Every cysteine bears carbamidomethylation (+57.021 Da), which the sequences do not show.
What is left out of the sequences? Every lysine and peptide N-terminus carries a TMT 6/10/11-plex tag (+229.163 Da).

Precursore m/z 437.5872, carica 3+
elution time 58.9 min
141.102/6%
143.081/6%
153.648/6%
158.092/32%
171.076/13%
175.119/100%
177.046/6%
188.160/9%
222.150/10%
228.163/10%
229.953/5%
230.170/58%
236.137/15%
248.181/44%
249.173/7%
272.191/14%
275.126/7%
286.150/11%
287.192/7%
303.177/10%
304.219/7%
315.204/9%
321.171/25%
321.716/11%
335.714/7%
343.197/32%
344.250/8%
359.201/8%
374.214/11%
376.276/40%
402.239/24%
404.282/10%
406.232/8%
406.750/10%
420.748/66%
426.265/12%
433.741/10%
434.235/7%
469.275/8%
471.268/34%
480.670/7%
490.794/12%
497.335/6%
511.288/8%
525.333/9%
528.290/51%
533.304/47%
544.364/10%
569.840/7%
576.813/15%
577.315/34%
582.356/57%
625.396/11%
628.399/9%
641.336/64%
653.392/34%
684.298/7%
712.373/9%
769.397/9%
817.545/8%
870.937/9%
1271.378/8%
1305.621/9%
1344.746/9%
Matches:
1. GRVGAP(+15.99)GPAGAR, probable, 90%
Elemental formula: C52[13C]4H96N19[15N]O16 | Theoretical neutral mass: 1309.7418 Da | Matched intensity: 60% | Stretches of unproven order: none
Peak assignments:
mz,ion
175.119,y1
303.177,y3
374.214,y4
471.268,y5
236.137,y5 2+
528.290,y6
641.336,y7
321.171,y7 2+
712.373,y8
769.397,y9
287.192,b1
222.150,b2 2+
335.714,b5 2+
420.748,b7 2+
469.275,b8 2+
533.304,b10 2+
158.092,y1-NH3
286.150,y3-NH3
426.265,b2-NH3
525.333,b3-NH3
582.356,b4-NH3
653.392,b5-NH3
143.081,P(+15.99)G-CO internal
171.076,P(+15.99)G internal
230.170,whole tag

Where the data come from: Organism(s): Homo sapiens. Conditions of this sample: material: lung tissue; clinical group: never-smoker lung adenocarcinoma without EGFR or ALK alteration; extract: tryptic peptides, high-pH reversed-phase fraction, global proteome; fraction: 10. Digested with trypsin. Recorded with HCD fragmentation (instrument: Q Exactive).